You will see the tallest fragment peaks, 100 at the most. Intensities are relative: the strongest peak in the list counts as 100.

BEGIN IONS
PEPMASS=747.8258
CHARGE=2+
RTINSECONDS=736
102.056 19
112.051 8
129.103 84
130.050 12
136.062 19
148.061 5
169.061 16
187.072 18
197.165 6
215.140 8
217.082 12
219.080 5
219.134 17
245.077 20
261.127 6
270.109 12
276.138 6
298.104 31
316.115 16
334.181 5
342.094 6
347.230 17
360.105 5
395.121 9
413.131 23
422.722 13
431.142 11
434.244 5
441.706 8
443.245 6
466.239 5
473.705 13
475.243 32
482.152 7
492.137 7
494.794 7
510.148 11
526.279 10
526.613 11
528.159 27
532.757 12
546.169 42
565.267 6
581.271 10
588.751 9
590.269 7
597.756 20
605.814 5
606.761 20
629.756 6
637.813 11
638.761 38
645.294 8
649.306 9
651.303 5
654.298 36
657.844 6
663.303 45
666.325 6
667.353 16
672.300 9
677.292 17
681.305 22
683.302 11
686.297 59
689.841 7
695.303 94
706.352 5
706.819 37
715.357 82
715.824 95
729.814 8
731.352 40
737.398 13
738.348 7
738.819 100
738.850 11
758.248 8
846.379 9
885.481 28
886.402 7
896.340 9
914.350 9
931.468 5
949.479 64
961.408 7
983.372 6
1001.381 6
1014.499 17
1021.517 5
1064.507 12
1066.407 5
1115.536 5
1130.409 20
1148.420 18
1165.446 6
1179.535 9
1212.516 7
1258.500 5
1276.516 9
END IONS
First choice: EGEDDPDRSM(+15.99)KLS (secure, 99%)
Modifications: oxidation on M10
Calculated monoisotopic mass: 1493.6304 Da
Explained intensity: 59%
Bond coverage: 11 of 12
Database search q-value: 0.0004
Source protein: Chromogranin-A (Chga, P26339)
Position in protein: 375-387
Annotated peaks: 102.06 (a1), 169.06 (b2-18), 187.07 (b2), 217.08 (ED-28 internal), 219.13 (y2), 245.08 (ED internal), 276.14 (M(+15.99)K internal), 298.10 (b3-18), 316.12 (b3), 342.09 (EDD-18 internal), 347.23 (y3), 360.11 (EDD internal), 413.13 (b4-18), 431.14 (b4), 443.25 (y8-64^2), 466.24 (y8-18^2), 475.24 (y8^2), 528.16 (b5-18), 532.76 (y9^2), 546.17 (b5), 581.27 (y10-18^2), 590.27 (y10^2), 629.76 (b11-18^2), 638.76 (b11^2), 651.30 (y12-64^2), 683.30 (y12^2), 686.30 (b12-18^2), 695.30 (b12^2), 715.82 (p-64^2), 731.35 (PDRSM(+15.99)K internal), 737.40 (y6), 738.82 (p-18^2), 758.25 (b7), 885.48 (y8-64), 896.34 (b8-18), 914.35 (b8), 931.47 (y8-18), 949.48 (y8), 983.37 (b9-18), 1001.38 (b9), 1064.51 (y9), 1115.54 (y10-64), 1130.41 (b10-18), 1148.42 (b10), 1179.54 (y10), 1212.52 (b11-64), 1258.50 (b11-18), 1276.52 (b11)

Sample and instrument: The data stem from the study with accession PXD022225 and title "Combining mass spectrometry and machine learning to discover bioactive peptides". This sample is of Mus musculus origin. Sample details: material: brain; strain: C57BL/KS; genotype: Lepr db/+; health: lean control; time: age 15 weeks. Was there a digestion step? No, the peptides were measured without protease treatment. For these spectra the fragmentation method was HCD.